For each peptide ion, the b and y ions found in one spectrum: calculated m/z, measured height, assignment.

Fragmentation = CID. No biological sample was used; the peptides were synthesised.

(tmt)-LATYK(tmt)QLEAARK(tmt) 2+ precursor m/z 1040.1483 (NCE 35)
1737.042(300) y11
1704.021(280) b11
1666.005(280) y10
1564.958(280) y9
1547.920(210) b10
1476.883(200) b9
1405.846(950) b8
1401.894(340) y8
1276.803(260) b7
1163.719(350) b6
1044.636(110) y7
916.578(340) y6
869.025(630) y11^2
852.514(710) b11^2
833.506(340) y10^2
803.494(290) y5
782.982(210) y9^2
774.464(140) b10^2
738.945(80) b9^2
703.426(90) b8^2
701.451(100) y8^2
678.402(120) b4
674.451(1000) y4
638.905(50) b7^2
603.414(120) y3
532.377(100) y2
515.339(180) b3
414.291(170) b2
376.276(370) y1
343.254(170) b1

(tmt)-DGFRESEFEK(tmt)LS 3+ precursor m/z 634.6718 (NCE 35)
1197.620(20) y8
1068.578(20) y7
981.545(10) y6
852.503(100) y5
842.441(20) b10^2
834.431(30) b5
779.409(1000) y11^2
750.898(10) y10^2
705.434(50) y4
677.364(20) y9^2
663.812(70) b9^2
599.291(220) b8^2
576.392(90) y3
549.287(40) b3
525.756(100) b7^2
461.235(20) b6^2
417.719(20) b5^2
402.219(10) b2
353.221(30) y4^2
345.197(330) b1

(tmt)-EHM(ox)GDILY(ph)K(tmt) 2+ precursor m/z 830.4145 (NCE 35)
1301.616(310) y8
1284.553(160) b8
1164.557(80) y7
1041.524(150) b7
1017.522(290) y6
960.500(110) y5
928.440(210) b6
845.474(1000) y4
815.356(940) b5
732.389(580) y3
700.329(140) b4
651.312(150) y8^2
643.307(220) b3
642.780(110) b8^2
619.305(400) y2
582.782(20) y7^2
521.265(60) b7^2
509.265(40) y6^2
496.272(250) b2
480.754(20) y5^2
376.276(690) y1
359.213(270) b1

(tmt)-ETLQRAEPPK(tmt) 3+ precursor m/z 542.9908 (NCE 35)
1057.584(40) b7
770.461(30) y5
701.403(50) b4
699.424(110) y4
634.880(130) y9^2
626.348(10) b9^2
584.356(20) y8^2
577.822(20) b8^2
573.345(70) b3
570.381(510) y3
529.296(1000) b7^2
527.814(20) y7^2
473.328(130) y2
464.774(90) b6^2
463.785(20) y6^2
460.260(30) b2
429.256(180) b5^2
376.276(290) y1
359.213(40) b1
285.694(40) y3^2
237.168(10) y2^2

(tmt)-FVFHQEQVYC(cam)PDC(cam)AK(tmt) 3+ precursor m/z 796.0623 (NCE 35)
1567.756(20) b10
1498.687(10) y10
1407.726(50) b9
1369.644(20) y9
1244.662(50) b8
1241.586(60) y8
1145.594(20) b7
1142.517(350) y7
1017.536(40) b6
1005.474(60) y14^2
979.454(360) y6
970.437(40) b13^2
890.422(120) b12^2
888.493(50) b5
882.406(30) y12^2
819.423(890) y5
813.876(10) y11^2
784.382(560) b10^2
760.434(120) b4
749.847(20) y10^2
722.370(70) y4
704.367(620) b9^2
685.326(20) y9^2
623.375(1000) b3
622.835(40) b8^2
621.296(20) y8^2
607.344(140) y3
573.301(590) b7^2
571.762(30) y7^2
509.271(150) b6^2
490.231(100) y6^2
476.307(20) b2
447.313(70) y2
444.750(90) b5^2
410.215(80) y5^2
380.721(20) b4^2
377.239(20) b1
376.276(100) y1

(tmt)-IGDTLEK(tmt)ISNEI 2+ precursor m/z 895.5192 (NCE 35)
1447.784(220) y11
1415.851(10) b9
1390.763(40) y10
1328.819(30) b8
1275.736(780) y9
1215.735(50) b7
1174.688(100) y8
1061.604(120) y7
932.561(260) y6
858.477(250) b6
829.972(710) b11^2
765.451(350) b10^2
729.434(100) b5
708.429(230) b9^2
664.913(340) b8^2
616.350(80) b4
608.371(480) b7^2
515.303(1000) b3
400.276(60) b2
343.254(100) b1

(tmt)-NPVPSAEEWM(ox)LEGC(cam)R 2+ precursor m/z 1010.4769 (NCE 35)
1845.835(32) b14
1676.741(436) y14
1628.783(128) b12
1579.688(21) y13
1499.740(32) b11
1480.620(766) y12
1386.656(43) b10
1383.567(53) y11
1296.535(43) y10
1239.621(106) b9
1225.498(53) y9
1096.455(117) y8
1053.541(330) b8
967.412(192) y7
924.499(277) b7
838.874(32) y14^2
795.456(85) b6
781.333(43) y6
740.813(128) y12^2
724.419(85) b5
637.387(11) b4
634.298(74) y5
540.334(1000) b3
521.214(43) y4
441.266(319) b2
392.171(234) y3
344.213(575) b1

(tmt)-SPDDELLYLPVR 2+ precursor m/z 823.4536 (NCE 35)
1471.788(80) b11
1372.720(10) b10
1329.705(700) y11
1275.667(300) b9
1232.652(30) y10
1162.583(230) b8
1117.625(630) y9
1002.598(1000) y8
999.520(250) b7
886.436(170) b6
873.556(220) y7
773.352(170) b5
760.472(100) y6
665.356(20) y11^2
647.388(130) y5
644.309(920) b4
529.282(550) b3
484.324(120) y4
371.240(90) y3
317.202(290) b1